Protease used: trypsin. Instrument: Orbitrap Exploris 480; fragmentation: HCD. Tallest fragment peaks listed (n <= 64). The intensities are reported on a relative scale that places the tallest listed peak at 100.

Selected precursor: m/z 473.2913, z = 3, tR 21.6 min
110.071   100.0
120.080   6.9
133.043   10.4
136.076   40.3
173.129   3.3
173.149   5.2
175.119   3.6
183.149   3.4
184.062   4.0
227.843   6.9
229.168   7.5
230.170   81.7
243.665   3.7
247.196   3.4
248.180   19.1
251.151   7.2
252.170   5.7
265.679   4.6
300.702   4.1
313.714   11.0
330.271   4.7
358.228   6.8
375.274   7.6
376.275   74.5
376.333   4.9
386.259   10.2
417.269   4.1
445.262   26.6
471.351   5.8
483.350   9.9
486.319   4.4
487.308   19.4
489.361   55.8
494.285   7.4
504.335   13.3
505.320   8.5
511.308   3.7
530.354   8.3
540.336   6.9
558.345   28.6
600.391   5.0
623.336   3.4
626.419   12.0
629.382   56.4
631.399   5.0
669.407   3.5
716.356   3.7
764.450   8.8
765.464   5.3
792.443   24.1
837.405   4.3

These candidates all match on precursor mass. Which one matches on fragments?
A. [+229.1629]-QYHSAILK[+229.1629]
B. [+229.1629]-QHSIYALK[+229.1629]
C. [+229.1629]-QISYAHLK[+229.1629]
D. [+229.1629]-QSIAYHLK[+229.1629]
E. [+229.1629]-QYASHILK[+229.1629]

Answer: D ([+229.1629]-QSIAYHLK[+229.1629]). Matched b and y ions per candidate: 3 for A, 3 for B, 7 for C, 10 for D and 3 for E.

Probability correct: 0.99
Interpreted peaks:
110.071	Imm-H
136.076	Imm-Y
230.170	cleaved tag
251.151	int. HL
313.714	y(3)^2
358.228	b(1)
376.275	y(1)
417.269	a(2)
445.262	b(2)
471.351	y(2)-H2O
487.308	y(6)^2
489.361	y(2)
530.354	a(3)
540.336	b(3)-H2O
558.345	b(3)
626.419	y(3)
629.382	b(4)
764.450	a(5)
792.443	b(5)